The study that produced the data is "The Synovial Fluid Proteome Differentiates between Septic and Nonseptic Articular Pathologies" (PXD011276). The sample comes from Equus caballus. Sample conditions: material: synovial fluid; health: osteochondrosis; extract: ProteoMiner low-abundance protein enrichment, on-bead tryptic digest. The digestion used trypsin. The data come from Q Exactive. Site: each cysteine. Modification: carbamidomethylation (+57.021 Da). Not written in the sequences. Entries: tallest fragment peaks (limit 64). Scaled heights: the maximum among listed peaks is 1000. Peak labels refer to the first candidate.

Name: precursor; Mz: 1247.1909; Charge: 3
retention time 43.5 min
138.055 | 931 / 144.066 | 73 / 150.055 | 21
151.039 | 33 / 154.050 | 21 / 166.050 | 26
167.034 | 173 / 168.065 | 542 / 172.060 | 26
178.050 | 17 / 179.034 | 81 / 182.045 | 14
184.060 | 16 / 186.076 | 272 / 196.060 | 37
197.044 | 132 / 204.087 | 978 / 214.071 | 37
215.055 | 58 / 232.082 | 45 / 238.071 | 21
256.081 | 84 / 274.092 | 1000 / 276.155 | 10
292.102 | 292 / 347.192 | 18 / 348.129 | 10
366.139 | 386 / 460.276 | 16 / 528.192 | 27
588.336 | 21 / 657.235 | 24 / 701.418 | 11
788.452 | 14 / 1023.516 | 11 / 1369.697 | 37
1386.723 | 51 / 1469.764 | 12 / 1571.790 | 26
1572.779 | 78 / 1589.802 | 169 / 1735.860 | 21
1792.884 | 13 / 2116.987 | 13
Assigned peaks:
276.155	y2 +EK
347.192	y3 +A
460.276	y4 +L
588.336	y5 +Q
701.418	y6 +L
788.452	y7 +S
1023.516	b9-NH3
138.055	ox HexNAc fragment
144.066	ox HexNAc fragment
168.065	ox HexNAc-2H2O
186.076	ox HexNAc-H2O
204.087	ox HexNAc
274.092	ox NeuAc-H2O
292.102	ox NeuAc
366.139	ox HexHexNAc
528.192	ox Hex2HexNAc
657.235	ox HexHexNAcNeuAc
1386.723	Y0
1589.802	Y1
1735.860	Y1+Fuc
1792.884	Y2
2116.987	Y4
Candidate: QELN[Glycan:HexNAc4Hex5Fuc1NeuAc2]NSLQLAEK at M+2 (good, 90%)
Chemical formula: C148H245N23O87
Intensity explained: 83%
Bond coverage: 6 of 11
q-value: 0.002
Order not shown by the fragments: Q1-N5, E11-K12